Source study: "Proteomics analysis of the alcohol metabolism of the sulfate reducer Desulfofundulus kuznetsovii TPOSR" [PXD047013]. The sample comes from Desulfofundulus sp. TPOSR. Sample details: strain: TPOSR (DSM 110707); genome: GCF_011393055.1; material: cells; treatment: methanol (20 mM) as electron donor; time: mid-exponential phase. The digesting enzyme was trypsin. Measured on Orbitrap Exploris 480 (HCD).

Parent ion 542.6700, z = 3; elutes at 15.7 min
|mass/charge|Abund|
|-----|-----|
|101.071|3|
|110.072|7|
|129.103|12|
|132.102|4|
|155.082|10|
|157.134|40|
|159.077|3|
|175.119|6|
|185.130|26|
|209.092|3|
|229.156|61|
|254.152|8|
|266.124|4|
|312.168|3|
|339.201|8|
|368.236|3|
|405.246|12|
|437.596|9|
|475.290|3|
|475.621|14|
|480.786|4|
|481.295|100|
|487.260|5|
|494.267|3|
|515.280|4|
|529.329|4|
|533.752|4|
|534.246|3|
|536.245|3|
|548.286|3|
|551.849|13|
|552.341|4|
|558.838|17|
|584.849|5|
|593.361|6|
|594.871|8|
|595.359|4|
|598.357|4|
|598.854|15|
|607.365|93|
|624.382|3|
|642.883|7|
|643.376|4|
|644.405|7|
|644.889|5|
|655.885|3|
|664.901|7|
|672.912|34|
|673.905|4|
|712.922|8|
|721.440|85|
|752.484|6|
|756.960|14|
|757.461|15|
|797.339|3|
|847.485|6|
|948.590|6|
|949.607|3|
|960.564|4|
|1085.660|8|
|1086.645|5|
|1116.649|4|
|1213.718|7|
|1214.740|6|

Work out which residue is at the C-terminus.
Leucine or isoleucine, i.e. L/I.

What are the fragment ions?
132.102 (y1 +L) | 229.156 (y2 +P) | 494.267 (y4 +HQ) | 594.871 (y10 2+) | 644.405 (y11 2+ +V) | 672.912 (y12 2+ +G) | 721.440 (y13 2+ +P) | 481.295 (y13 3+) | 756.960 (y14 2+ +A) | 185.130 (b2 +IA) | 339.201 (b4 +PG) | 529.329 (y9-H2O 2+) | 712.922 (y13-NH3 2+) | 157.134 (a2) | 254.152 (int. PGV) | 624.382 (int. PGVITR) | 101.071 (imm Q) | 110.072 (imm H) | 757.461 (y14 2+ isotope)

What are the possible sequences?
IAPGVITRKPVHQPL
Estimated confidence: 99%